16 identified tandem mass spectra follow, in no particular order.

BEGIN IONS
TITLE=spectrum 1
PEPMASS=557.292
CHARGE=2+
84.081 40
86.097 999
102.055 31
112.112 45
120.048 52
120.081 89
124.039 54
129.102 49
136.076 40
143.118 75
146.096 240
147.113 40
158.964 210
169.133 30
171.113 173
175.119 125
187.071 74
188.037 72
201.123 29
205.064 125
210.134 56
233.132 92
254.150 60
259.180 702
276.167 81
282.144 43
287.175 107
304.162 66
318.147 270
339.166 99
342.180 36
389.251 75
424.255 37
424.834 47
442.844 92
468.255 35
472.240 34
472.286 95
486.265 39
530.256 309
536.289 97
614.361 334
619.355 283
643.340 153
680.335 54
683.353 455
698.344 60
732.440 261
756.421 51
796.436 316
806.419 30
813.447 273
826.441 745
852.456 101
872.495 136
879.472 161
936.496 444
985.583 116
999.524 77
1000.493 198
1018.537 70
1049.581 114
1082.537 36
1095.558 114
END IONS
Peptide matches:
* IGM[Oxidation]IFM[Oxidation]LTR [99%]
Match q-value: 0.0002
Ion assignments:
y1	175.119
y2	276.167
y3	389.251
y4	536.289
y5	683.353
y5^2	342.180
y6	796.436
y7^2	472.240
y8	1000.493
b2	171.113
b3	318.147
y4-CH4SO	472.286
y5-CH4SO	619.355
y6-CH4SO	732.440
y7-CH4SO	879.472
y8-CH4SO	936.496
b3-CH4SO	254.150
a2	143.118
immonium L/I	86.097
immonium F	120.081

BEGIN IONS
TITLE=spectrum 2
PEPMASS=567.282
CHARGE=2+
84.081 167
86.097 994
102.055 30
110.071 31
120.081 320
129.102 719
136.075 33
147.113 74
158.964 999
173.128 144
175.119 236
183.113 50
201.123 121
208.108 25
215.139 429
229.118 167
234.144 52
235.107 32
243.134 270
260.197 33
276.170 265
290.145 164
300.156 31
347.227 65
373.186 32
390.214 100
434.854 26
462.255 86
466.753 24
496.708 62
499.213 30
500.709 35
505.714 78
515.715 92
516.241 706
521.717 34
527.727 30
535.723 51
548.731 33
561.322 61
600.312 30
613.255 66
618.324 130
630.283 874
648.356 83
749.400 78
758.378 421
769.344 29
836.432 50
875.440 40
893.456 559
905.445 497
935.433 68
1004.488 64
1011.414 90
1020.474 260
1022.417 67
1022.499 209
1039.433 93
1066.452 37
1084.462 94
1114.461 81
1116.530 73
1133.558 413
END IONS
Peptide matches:
* LDFKNPEDR [99%]
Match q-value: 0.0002
Ion assignments:
y1	175.119
y2	290.145
y4	516.241
y5	630.283
y6	758.378
y7	905.445
y8	1020.474
b2	229.118
b5	618.324
y4-NH3	499.213
y5-NH3	613.255
b5-H2O	600.312
a2	201.123
p	1133.558
internal-FK	276.170
internal-FKN	390.214
immonium K-NH3	84.081
immonium L/I	86.097
immonium E	102.055
immonium F	120.081

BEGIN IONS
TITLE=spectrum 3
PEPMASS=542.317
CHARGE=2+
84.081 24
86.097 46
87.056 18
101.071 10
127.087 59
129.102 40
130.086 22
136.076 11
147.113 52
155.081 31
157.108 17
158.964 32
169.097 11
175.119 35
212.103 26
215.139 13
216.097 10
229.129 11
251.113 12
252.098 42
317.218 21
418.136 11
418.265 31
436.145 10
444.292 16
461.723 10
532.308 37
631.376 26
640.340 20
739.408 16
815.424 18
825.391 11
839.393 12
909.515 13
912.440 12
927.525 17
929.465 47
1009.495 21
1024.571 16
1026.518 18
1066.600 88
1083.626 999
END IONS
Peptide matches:
* RAVSPEVVAR [90%]
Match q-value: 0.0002
Ion assignments:
y1	175.119
y4	444.292
y9	927.525
b6	640.340
b7	739.408
b9	909.515
y1-H2O	157.108
y2-NH3	229.129
p	1083.626

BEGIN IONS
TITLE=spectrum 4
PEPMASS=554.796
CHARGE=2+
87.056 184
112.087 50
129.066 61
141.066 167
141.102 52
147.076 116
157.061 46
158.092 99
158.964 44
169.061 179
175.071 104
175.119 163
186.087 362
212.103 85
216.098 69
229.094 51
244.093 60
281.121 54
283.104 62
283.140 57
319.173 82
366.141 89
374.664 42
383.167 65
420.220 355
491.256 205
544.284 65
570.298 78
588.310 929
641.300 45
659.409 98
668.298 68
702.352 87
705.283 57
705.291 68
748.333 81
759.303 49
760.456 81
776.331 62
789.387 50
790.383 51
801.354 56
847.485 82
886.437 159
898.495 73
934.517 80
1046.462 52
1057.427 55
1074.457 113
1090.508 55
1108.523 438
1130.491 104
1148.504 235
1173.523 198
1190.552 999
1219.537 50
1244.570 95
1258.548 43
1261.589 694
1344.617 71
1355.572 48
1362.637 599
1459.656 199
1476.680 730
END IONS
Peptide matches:
* SSSSTTVNVVK [90%]
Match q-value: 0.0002
Ion assignments:
y6	659.409
y7	760.456
y8	847.485
y9	934.517
b2	175.071
b2-H2O	157.061
b3-H2O	244.093
a2	147.076
immonium N	87.056

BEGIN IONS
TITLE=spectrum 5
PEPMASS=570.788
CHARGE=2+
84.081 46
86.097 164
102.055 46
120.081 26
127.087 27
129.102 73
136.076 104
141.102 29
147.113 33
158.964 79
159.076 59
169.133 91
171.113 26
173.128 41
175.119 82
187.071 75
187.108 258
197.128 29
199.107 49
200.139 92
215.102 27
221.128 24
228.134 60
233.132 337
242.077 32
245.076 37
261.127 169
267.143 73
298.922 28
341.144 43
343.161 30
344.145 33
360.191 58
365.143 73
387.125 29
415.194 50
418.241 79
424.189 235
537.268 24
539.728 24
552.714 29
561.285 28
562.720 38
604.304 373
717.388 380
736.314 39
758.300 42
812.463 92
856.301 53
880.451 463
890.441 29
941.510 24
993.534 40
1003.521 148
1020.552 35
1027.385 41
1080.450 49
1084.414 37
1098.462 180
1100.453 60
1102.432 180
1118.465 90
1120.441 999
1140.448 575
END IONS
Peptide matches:
* M[Oxidation]LYLGEGSVR [99%]
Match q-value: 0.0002
Ion assignments:
y1	175.119
y4	418.241
y6	604.304
y7	717.388
y8	880.451
y9	993.534
b2	261.127
b3	424.189
b4	537.268
b2-CH4SO	197.128
b3-CH4SO	360.191
a2	233.132
immonium L/I	86.097
immonium E	102.055
immonium Y	136.076

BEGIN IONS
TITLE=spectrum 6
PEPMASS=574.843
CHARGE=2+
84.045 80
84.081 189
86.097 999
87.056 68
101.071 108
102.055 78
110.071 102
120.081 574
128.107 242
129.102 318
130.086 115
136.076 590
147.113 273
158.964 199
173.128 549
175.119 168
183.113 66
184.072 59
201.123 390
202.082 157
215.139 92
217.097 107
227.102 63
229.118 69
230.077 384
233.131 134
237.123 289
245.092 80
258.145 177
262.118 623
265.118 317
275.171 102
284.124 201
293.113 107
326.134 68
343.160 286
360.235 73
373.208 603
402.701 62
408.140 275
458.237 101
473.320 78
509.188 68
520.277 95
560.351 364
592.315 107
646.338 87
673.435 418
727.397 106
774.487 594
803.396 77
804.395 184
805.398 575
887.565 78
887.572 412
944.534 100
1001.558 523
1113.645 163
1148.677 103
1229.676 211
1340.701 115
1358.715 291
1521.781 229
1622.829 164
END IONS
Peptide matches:
* FNLTISIGKR [99%]
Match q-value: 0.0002
Ion assignments:
y1	175.119
y3	360.235
y4	473.320
y5	560.351
y6	673.435
y7	774.487
y8	887.565
b2	262.118
b2-NH3	245.092
b4-H2O	458.237
p	1148.677
internal-SIG	258.145
immonium K-NH3	84.081
immonium L/I	86.097
immonium N	87.056
immonium F	120.081

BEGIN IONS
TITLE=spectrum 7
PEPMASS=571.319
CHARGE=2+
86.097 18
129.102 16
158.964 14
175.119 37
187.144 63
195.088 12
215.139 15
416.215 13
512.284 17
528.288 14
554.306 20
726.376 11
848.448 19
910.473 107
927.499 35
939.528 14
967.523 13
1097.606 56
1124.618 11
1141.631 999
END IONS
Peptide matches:
* TLPREEQLR [90%]
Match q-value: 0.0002
Ion assignments:
y1	175.119
y7	927.499
b2	215.139
b6	726.376
b8	967.523
y7-NH3	910.473
y8-NH3^2	512.284
a2	187.144
a8	939.528
p	1141.631
immonium L/I	86.097

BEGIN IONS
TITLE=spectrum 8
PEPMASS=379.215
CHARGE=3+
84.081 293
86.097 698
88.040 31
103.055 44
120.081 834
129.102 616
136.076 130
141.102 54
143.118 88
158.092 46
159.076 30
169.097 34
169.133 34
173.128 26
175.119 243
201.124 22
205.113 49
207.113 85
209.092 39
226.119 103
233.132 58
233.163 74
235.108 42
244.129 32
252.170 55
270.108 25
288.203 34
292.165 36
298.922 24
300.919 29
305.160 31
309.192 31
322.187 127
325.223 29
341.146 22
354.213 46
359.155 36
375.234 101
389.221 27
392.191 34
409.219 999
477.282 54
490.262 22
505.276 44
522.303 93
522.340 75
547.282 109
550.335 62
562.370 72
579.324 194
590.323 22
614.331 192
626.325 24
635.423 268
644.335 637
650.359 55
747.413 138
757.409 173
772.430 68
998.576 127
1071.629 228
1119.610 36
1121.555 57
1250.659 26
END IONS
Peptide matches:
* M[Oxidation]LKPAGISFR [99%]
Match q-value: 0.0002
Ion assignments:
y1	175.119
y2	322.187
y3	409.219
y3^2	205.113
y4	522.303
y5	579.324
y6	650.359
y7	747.413
b3	389.221
b6	614.331
y1-NH3	158.092
y2-NH3	305.160
y3-NH3	392.191
y4-NH3	505.276
b3-CH4SO	325.223
b6-CH4SO	550.335
a2	233.132
internal-PA-CO	141.102
internal-PA	169.097
internal-IS-CO	173.128
internal-IS	201.124
internal-SF-CO	207.113
internal-PAG	226.119
internal-SF	235.108
internal-KPAG	354.213
immonium K-NH3	84.081
immonium L/I	86.097
immonium F	120.081

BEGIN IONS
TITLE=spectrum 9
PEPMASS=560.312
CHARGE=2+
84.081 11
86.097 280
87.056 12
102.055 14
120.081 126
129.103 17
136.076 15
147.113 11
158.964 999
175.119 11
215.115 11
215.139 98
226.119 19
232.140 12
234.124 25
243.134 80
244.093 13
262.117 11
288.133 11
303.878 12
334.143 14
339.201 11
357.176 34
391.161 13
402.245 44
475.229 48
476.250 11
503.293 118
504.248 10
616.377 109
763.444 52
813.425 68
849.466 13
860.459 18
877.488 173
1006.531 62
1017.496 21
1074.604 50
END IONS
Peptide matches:
* IENFLTGLGR [99%]
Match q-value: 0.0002
Ion assignments:
y1	175.119
y2	232.140
y4	402.245
y5	503.293
y6	616.377
y7	763.444
y8	877.488
y9	1006.531
b2	243.134
b3	357.176
b4	504.248
y2-NH3	215.115
y8-NH3	860.459
a2	215.139
a4	476.250
internal-NF-CO	234.124
internal-EN	244.093
internal-NF	262.117
internal-ENF	391.161
immonium L/I	86.097
immonium N	87.056
immonium E	102.055
immonium F	120.081

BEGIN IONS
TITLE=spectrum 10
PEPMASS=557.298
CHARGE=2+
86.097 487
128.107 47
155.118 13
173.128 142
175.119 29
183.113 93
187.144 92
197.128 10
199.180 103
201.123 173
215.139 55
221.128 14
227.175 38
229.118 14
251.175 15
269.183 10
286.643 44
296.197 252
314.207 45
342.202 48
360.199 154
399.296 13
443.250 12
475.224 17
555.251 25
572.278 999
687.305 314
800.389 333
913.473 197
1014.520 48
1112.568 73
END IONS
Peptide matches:
* VTIIDPDANR [99%]
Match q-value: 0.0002
Ion assignments:
y1	175.119
y3	360.199
y4	475.224
y5	572.278
y5^2	286.643
y6	687.305
y7	800.389
y8	913.473
y9	1014.520
b2	201.123
b3	314.207
y5-NH3	555.251
b2-H2O	183.113
b3-H2O	296.197
a2	173.128
internal-TI-CO	187.144
internal-TI-H2O	197.128
internal-II-CO	199.180
internal-TI	215.139
internal-II	227.175
internal-ID	229.118
internal-IID	342.202
internal-TIID	443.250
immonium L/I	86.097

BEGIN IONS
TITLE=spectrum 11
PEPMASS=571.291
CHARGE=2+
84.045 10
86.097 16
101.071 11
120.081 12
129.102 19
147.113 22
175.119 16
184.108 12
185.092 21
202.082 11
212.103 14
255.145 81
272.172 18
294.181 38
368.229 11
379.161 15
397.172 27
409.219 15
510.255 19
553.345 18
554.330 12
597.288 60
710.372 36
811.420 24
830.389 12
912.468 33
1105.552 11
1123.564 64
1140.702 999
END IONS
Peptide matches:
* QTTTLSSEFK [99%]
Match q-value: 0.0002
Ion assignments:
y1	147.113
y2	294.181
y4	510.255
y5	597.288
y6	710.372
y7	811.420
y8	912.468
y1-H2O	129.102
b2-H2O	212.103
b8-H2O	830.389
a1	101.071
immonium E-H2O	84.045
immonium L/I	86.097
immonium F	120.081

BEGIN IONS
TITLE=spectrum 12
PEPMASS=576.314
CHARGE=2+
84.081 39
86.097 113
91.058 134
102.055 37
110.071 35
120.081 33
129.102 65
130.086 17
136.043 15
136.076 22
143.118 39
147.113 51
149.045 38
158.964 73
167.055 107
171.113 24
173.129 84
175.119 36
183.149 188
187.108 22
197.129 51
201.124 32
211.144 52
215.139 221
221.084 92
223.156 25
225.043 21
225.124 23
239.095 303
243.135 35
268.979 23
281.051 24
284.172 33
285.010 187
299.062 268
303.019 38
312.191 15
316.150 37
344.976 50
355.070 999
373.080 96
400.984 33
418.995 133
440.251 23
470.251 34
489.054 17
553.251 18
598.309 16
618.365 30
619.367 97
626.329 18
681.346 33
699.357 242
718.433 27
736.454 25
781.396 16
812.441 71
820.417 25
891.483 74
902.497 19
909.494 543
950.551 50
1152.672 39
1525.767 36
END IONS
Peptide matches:
* ELPITQWHK [99%]
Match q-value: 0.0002
Ion assignments:
y1	147.113
y2	284.172
y3	470.251
y4	598.309
y5	699.357
y6	812.441
y7	909.494
b2	243.135
y1-H2O	129.102
y1-NH3	130.086
y5-H2O	681.346
y7-H2O	891.483
b2-H2O	225.124
a1	102.055
a2	215.139
a3	312.191
internal-PITQ	440.251
internal-TQWH	553.251
internal-PITQW	626.329
immonium K-NH3	84.081
immonium L/I	86.097
immonium H	110.071

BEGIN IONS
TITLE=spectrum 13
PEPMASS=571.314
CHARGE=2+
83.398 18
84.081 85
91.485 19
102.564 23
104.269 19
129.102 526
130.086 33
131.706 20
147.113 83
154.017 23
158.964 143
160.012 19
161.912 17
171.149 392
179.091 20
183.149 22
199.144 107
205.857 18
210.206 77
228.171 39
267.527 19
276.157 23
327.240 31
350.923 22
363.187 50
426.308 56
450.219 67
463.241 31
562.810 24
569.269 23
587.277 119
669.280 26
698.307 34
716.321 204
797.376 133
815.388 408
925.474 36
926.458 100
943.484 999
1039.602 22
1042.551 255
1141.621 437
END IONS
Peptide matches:
* VVKVEHSSEK [99%]
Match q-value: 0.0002
Ion assignments:
y1	147.113
y2	276.157
y3	363.187
y4	450.219
y5	587.277
y6	716.321
y7	815.388
y8	943.484
y9	1042.551
b2	199.144
b3	327.240
b4	426.308
y1-H2O	129.102
y1-NH3	130.086
y5-H2O	569.269
y6-H2O	698.307
y7-H2O	797.376
y8-H2O	925.474
y8-NH3	926.458
y8-H2O^2	463.241
a2	171.149
p	1141.621
internal-VK	228.171
immonium K-NH3	84.081

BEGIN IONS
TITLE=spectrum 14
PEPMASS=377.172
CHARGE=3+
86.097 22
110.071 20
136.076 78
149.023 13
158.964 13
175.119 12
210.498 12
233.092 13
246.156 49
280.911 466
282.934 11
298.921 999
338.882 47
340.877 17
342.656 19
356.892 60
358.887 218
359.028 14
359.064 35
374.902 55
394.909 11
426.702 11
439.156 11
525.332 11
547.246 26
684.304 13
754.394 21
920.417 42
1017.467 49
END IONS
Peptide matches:
* YNPAHDADAR [90%]
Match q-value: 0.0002
Ion assignments:
y1	175.119
y2	246.156
y5	547.246
y6	684.304
y6^2	342.656
y8^2	426.702
immonium H	110.071
immonium Y	136.076

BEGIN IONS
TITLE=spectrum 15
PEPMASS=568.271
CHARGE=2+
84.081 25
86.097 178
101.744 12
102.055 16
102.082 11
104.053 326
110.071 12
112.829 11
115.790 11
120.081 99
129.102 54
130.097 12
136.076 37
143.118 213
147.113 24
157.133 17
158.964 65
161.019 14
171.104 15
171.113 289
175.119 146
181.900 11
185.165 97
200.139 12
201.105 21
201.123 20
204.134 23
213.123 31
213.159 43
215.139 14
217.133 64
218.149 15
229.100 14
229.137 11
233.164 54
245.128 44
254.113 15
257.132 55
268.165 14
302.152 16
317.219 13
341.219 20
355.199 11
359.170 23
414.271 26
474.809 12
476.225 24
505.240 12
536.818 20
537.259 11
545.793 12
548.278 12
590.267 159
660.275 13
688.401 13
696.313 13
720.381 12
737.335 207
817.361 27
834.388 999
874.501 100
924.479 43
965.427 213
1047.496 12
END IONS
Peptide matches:
* AVMPFNWDR [99%]
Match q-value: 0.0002
Ion assignments:
y1	175.119
y3	476.225
y4	590.267
y5	737.335
y6	834.388
y7	965.427
b2	171.113
b3	302.152
y6-NH3	817.361
a2	143.118
internal-MP-CO	201.105
internal-PF-CO	217.133
internal-MP	229.100
internal-PF	245.128
internal-PFN	359.170
internal-PFNWD	660.275
immonium M	104.053
immonium F	120.081

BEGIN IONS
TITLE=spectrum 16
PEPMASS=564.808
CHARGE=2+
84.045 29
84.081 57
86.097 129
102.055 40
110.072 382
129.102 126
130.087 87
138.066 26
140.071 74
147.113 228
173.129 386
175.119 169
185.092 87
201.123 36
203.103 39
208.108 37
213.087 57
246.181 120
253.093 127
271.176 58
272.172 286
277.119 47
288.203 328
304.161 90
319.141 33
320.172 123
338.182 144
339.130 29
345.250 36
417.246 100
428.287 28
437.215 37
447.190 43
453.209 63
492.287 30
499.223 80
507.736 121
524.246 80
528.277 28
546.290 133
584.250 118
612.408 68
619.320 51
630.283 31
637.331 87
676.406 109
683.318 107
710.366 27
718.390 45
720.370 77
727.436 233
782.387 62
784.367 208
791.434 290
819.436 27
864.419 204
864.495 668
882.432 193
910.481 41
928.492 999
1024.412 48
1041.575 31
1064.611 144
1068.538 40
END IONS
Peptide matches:
* SIHDAIM[Oxidation]VVK [99%]
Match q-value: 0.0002
Ion assignments:
y1	147.113
y2	246.181
y3	345.250
y4	492.287
y6	676.406
y7	791.434
y8	928.492
y9	1041.575
b2	201.123
b3	338.182
b4	453.209
b5	524.246
b6	637.331
b7	784.367
y1-H2O	129.102
y1-NH3	130.087
y4-CH4SO	428.287
y6-CH4SO	612.408
y7-CH4SO	727.436
y8-CH4SO	864.495
y8-H2O	910.481
b3-H2O	320.172
b6-H2O	619.320
b7-CH4SO	720.370
b8-CH4SO	819.436
a2	173.129
internal-HD	253.093
internal-IHDA	437.215
internal-DAIM[Oxidation]	447.190
immonium K-NH3	84.081
immonium L/I	86.097
immonium H	110.072

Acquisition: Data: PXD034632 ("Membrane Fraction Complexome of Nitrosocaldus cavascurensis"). In terms of species, the sample is from Candidatus Nitrosocaldus cavascurensis. Membranes isolated by ultracentrifugation, solubilized with DDM, separated on 3-12% blue-native PAGE; bands excised, reduced, alkylated, trypsin digested, StageTip desalted; nanoLC (UltiMate 3000) Q Exactive HF-X, HCD, label-free. The proteins underwent trypsin digestion. Note that fragments of known charge are reported as if singly charged.